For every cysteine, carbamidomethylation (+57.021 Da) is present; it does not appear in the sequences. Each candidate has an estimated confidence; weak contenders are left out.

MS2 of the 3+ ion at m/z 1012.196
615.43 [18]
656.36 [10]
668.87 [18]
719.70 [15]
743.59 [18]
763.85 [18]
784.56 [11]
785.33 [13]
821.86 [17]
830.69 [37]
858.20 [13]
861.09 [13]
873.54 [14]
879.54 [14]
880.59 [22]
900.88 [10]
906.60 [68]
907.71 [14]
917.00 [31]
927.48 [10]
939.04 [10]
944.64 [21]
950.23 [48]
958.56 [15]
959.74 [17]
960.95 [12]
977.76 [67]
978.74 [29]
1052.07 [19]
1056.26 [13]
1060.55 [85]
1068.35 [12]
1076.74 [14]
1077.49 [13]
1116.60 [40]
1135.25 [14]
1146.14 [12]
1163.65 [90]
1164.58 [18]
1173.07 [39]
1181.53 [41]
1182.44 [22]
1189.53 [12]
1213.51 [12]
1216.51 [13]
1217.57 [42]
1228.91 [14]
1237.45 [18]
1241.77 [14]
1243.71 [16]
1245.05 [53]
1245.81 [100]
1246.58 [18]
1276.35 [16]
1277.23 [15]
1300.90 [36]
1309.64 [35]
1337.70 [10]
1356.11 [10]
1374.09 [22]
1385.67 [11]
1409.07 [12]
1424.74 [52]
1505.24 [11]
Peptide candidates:
1. SVTEQ[Deamidated]GAELSNEERNLLSVAYKNVVGAR, probability 55%
2. SVTEQGAELSN[Deamidated]EERNLLSVAYKNVVGAR, probability 30%
The fragments leave the site open.
From protein: 14-3-3 protein zeta/delta (YWHAZ, P63103) | Species: Bos taurus | Precursor neutral mass: 3033.566 Da
Assigned peaks (best match):
ion	m/z
y6	615.43
b7-H2O	656.36
y7	743.59
b8-H2O	785.33
y15++ or y23+++	830.69
y8	906.60
y8 13C	907.71
y26+++	950.23
y17++	959.74
y9	977.76
y9 13C	978.74
b20-H2O++	1056.26
y19++	1060.55
y10	1076.74
y20++	1116.60
y11	1163.65
y11 13C	1164.58
y21++	1181.53
y23++	1245.05
y24++	1309.64
y26++	1424.74

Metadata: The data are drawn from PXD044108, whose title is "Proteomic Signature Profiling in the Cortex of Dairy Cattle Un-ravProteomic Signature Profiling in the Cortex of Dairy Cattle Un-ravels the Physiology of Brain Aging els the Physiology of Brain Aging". Source species: Bos taurus. Sample details: material: brain cortex; health: healthy; treatment: adult (7-12 years). The enzyme used for digestion was trypsin. Measured on LTQ Orbitrap (CID). Fragment masses are of low resolution, good to about 0.5 m/z.